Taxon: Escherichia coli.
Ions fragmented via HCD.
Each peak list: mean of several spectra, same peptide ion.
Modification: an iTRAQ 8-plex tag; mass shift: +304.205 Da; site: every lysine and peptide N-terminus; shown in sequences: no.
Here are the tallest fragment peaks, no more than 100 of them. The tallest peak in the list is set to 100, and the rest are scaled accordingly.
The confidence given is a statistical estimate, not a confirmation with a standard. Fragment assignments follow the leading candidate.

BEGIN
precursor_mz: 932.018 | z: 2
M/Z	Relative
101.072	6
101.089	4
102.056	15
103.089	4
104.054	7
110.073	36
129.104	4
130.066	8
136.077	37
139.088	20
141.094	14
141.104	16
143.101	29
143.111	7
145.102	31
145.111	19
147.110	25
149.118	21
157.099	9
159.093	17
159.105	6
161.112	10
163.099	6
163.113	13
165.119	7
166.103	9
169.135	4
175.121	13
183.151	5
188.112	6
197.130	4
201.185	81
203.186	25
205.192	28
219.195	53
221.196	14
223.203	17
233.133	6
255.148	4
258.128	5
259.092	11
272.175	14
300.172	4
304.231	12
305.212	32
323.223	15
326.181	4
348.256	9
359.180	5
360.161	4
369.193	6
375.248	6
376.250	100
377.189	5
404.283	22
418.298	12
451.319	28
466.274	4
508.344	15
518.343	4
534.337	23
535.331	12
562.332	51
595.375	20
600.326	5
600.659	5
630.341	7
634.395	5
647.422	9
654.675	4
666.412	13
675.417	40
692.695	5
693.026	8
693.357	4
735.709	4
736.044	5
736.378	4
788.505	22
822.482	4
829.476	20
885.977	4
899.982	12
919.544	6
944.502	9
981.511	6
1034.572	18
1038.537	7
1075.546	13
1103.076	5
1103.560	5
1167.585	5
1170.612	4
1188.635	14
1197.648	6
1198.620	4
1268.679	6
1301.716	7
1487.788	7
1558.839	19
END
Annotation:
451.319: y1
508.344: y2
595.375: y3
666.412: y4
829.476: y5
944.502: y6
1075.546: y7
1188.635: y8
1301.716: y9
1487.788: y10
376.250: b1
562.332: b2
675.417: b3
788.505: b4
919.544: b5
1034.572: b6
1197.648: b7
1268.679: b8
1170.612: y8-H2O
348.256: a1
534.337: a2
647.422: a3
360.161: internal-LMD
104.054: Imm-M
136.077: Imm-Y
159.093: Imm-W
305.212: whole tag
Candidate: AWILMDYASGK - confident
Formula: C72[13C]14H135N19[15N]2O22S
Theoretical neutral mass: 1862.0222 Da
Explained intensity: 39%
Cleavages seen: 10 of 10
Protein match: D-alanyl-D-alanine carboxypeptidase DacC (dacC, P08506)
Taxon: Escherichia coli
Stretches of unproven order: none